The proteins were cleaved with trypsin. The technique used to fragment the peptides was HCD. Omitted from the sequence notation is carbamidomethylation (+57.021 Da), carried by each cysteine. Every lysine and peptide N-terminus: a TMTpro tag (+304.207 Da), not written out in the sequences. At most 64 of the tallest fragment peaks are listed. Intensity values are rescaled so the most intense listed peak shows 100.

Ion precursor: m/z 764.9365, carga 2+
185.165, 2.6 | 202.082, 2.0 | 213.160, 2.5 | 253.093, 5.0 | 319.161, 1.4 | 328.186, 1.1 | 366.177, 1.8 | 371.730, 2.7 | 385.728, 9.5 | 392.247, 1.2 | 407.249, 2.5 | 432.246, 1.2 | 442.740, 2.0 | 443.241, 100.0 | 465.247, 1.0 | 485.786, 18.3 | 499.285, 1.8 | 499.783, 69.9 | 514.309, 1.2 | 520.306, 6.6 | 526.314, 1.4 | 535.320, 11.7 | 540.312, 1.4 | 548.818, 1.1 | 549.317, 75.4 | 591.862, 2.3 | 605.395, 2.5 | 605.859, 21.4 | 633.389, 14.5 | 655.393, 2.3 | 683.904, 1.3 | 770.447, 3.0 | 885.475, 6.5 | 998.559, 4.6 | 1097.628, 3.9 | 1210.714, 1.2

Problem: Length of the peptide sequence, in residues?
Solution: Number of residues: 12.

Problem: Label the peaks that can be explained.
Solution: 319.161 -> y4, 432.246 -> y5, 392.247 -> b1, 520.306 -> b2, 633.389 -> b3, 770.447 -> b4, 885.475 -> b5, 998.559 -> b6, 499.783 -> b6^2, 1097.628 -> b7, 549.317 -> b7^2, 1210.714 -> b8, 605.859 -> b8^2, 655.393 -> b9^2, 683.904 -> b10^2, 202.082 -> y3-18, 540.312 -> b7-18^2, 605.395 -> a3, 185.165 -> internal-IV-28, 213.160 -> internal-IV, 253.093 -> internal-HD, 328.186 -> internal-DIV, 366.177 -> internal-IHD, 465.247 -> internal-HDIV

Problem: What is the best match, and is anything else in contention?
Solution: SQIHDIVLVGGS (very high, 99%)